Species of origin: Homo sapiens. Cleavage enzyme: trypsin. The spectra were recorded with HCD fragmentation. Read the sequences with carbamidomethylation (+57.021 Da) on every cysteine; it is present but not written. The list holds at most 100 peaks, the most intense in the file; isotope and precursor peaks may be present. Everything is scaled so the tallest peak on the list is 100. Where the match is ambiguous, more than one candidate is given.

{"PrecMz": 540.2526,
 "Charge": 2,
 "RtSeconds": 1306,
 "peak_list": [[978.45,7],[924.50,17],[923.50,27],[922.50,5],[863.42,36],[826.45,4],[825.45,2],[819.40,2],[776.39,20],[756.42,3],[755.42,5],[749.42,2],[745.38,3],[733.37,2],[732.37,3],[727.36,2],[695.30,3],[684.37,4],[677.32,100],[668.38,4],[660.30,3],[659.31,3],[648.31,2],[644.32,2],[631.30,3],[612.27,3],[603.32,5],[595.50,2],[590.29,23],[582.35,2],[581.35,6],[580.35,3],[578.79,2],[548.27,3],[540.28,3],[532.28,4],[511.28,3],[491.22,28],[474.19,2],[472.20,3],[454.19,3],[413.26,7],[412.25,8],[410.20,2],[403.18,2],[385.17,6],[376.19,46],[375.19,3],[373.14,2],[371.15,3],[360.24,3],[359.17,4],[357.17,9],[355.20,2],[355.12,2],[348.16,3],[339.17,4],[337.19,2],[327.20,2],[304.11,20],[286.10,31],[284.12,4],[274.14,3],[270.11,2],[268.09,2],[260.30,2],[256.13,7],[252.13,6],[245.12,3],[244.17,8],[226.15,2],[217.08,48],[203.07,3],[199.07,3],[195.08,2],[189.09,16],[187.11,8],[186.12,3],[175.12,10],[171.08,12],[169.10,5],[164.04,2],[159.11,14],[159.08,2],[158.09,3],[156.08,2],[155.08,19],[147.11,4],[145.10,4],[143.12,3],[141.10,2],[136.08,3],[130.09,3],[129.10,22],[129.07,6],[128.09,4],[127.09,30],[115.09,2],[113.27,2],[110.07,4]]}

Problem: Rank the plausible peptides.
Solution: {"TN[Deamidated]SVSVDGGSR": "secure, 99%"}

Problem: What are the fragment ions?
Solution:
158.09  y1-NH3
159.11  internal SV-CO
169.10  internal SV-H2O
175.12  y1
187.11  internal SV
189.09  a2
199.07  b2-H2O
203.07  internal N[Deamidated]S
217.08  b2
245.12  y2-NH3
256.13  internal SVS-H2O
274.14  internal SVS
286.10  b3-H2O
304.11  b3
339.17  y7²⁺
359.17  y4-NH3
375.19  a4
376.19  y4
385.17  b4-H2O
403.18  b4
472.20  b5-H2O
474.19  y5-NH3
491.22  y5
590.29  y6
659.31  y7-H2O
660.30  y7-NH3
677.32  y7
776.39  y8
863.42  y9
978.45  y10

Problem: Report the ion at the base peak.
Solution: Identity of m/z 677.32: y7 - the last 7 residues (SVDGGSR), charge 1+.

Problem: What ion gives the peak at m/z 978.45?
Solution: m/z 978.45 is y10: the last 10 residues (NSVSVDGGSR), charge 1+.

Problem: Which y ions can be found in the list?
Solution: y1, y4, y5, y6, y7, y8, y9 and y10.

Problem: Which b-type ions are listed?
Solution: b2, b3 and b4.